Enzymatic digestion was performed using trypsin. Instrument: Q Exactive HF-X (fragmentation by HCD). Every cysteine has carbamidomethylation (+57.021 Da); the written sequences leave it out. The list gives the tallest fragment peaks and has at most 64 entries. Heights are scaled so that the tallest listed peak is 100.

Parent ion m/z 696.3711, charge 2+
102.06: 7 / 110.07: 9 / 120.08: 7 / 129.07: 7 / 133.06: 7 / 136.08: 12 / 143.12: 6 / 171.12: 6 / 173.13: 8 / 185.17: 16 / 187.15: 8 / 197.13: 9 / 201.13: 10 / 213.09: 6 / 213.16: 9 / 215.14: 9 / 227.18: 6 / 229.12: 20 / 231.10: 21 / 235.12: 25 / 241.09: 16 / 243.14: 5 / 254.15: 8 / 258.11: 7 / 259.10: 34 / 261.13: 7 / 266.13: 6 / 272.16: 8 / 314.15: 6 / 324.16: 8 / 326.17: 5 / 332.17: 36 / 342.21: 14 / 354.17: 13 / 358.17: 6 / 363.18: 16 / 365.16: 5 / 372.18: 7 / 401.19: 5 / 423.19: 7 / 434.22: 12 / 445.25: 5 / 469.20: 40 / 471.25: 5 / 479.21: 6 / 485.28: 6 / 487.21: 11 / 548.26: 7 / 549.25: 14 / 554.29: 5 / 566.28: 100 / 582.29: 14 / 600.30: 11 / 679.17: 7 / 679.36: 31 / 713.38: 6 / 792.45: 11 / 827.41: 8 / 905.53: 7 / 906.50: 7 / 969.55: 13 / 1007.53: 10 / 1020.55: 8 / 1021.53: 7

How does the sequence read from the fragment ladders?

Precursor neutral mass is 1390.728 Da (m/z 696.3711, charge state 2+).

The y ladder begins at 19.018 (water plus a proton) and is read from the C-terminus:
y1 133.06: +114.04 = N
y 566.28: +433.22 = an open gap
y 679.36: +113.08 = L/I
y 792.45: +113.09 = L/I
y 905.53: +113.08 = L/I
y 1020.55: +115.02 = D
From: last y ion; to: whole peptide (MH+); difference: 371.18 = an open gap

Series: b; read from: N-terminus; start: a proton (1.007):
b2 259.10: +258.09 = tentatively E + E
b3 372.18: +113.08 = L/I
b4 487.21: +115.03 = D
b5 600.30: +113.09 = L/I
b6 713.38: +113.08 = L/I

Result: <258.09>LDLLL<433.22>N, incomplete where a mass is shown. I and L are not distinguished.

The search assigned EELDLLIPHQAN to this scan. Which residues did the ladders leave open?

Gap 258.09 -> EE (258.085)
Gap 433.22 -> PHQA (433.207)
Calculated mass 1390.709 Da; observed 1390.728 Da.

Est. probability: 0.99
Peaks accounted for:
566.28,y5
469.20,b4-H2O
259.10,b2
679.36,y6
235.12,int(PH)
231.10,a2
229.12,int(LD)
363.18,int(PHQ)
241.09,b2-H2O
582.29,b5-H2O
342.21,int(LDL)
549.25,y5-NH3
354.17,b3-H2O
434.22,int(PHQA)
487.21,b4
792.45,y7
600.30,b5
201.13,int(LD-CO)
215.14,int(EL-CO)
110.07,imm. H
1020.55,y9
102.06,a1
372.18,b3
133.06,y1
905.53,y8
266.13,int(HQ)
713.38,b6
314.15,y3-H2O
358.17,int(ELD)
227.18,int(LL)
471.25,int(ELDL)
243.14,int(EL)